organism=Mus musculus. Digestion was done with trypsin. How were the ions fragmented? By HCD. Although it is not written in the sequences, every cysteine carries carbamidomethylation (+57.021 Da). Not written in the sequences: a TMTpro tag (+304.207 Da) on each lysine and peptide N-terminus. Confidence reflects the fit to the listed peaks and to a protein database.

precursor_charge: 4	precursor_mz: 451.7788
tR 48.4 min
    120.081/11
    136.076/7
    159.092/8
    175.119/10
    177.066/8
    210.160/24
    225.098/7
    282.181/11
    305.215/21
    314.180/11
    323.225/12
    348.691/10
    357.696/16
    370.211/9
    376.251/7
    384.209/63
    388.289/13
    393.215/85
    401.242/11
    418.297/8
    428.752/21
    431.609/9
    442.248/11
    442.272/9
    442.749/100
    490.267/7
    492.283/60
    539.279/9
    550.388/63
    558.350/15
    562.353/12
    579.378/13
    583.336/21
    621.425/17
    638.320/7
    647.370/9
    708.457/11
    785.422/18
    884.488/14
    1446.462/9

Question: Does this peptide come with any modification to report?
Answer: No.

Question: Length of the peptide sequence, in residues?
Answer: It has 12 residues.

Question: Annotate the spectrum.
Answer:
tag ion	305.215
b3^2	314.180
b4-H2O^2	348.691
b4^2	357.696
b5-H2O^2	384.209
b5^2	393.215
b1	442.272
b6^2	442.749
b7^2	492.283
y2	550.388
b9-H2O^2	583.336
y3	621.425
y4	708.457
b5	785.422
b6	884.488

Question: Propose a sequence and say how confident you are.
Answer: HANSAVVLSAVK, 99%

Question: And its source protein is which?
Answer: AP-1 complex subunit beta-1 (Ap1b1, O35643), residues 250 to 261; the same sequence is also encoded elsewhere (other genes: 1).

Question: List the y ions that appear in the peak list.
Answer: y2, y3 and y4.